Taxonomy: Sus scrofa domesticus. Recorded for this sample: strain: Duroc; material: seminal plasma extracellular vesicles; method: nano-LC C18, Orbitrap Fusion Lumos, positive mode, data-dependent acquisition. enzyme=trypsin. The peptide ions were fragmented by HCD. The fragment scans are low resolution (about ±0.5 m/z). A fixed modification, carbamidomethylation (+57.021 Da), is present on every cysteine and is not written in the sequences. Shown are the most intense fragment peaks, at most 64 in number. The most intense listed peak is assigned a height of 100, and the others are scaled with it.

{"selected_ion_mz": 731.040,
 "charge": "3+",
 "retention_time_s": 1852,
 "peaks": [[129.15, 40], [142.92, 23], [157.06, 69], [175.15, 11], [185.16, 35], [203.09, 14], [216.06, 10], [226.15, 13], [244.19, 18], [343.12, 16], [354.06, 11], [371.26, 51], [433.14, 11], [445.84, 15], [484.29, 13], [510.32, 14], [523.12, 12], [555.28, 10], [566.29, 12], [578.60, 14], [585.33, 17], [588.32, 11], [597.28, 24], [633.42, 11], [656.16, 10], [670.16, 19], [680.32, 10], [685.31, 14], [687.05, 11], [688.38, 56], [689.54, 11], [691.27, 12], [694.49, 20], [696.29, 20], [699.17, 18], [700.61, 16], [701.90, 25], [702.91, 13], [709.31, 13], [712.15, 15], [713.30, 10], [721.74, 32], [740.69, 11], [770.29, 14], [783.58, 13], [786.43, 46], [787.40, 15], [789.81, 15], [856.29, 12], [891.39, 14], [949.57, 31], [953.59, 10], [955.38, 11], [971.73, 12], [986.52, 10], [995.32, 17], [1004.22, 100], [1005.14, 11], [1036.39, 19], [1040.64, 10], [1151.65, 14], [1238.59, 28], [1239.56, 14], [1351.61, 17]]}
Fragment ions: 175.15: y_1 +R, 371.26: y_3 +PV, 484.29: y_4 +L, 585.33: y_5 +T, 699.17: y_6 +N, 786.43: y_7 +S, 949.57: y_8 +Y, 1036.39: y_9 +S, 1151.65: y_10 +D, 1238.59: y_11 +S, 1351.61: y_12 +L, 740.69: y_13^2 +K, 523.12: y_14^3 +S, 891.39: y_16^2 +SQ, 955.38: y_17^2 +Q, 1004.22: y_18^2 +P, 185.16: b_2 +SP, 712.15: b_7, 953.59: b_9 +KL, 1040.64: b_10 +S, 578.60: b_11^2 +D, 597.28: a_6, 157.06: a_2 or y_1-18, 694.49: b_13-18^2 or b_7-18, 787.40: y_7 M+1, 1239.56: y_11 M+1
ID: SPPQSQSKLSDSYSNTLPVR
Estimated confidence: almost certain, 99%
Elemental formula: C93H151N27O34
Theoretical neutral mass: 2190.0917 Da
Backbone bonds with an ion: 16 of 19
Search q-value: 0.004
Precursor neutral mass: 2190.098 Da
Cleavage: one end was not made by the enzyme
Stretches of unproven order: S1-P2, S5-Q6, P18-V19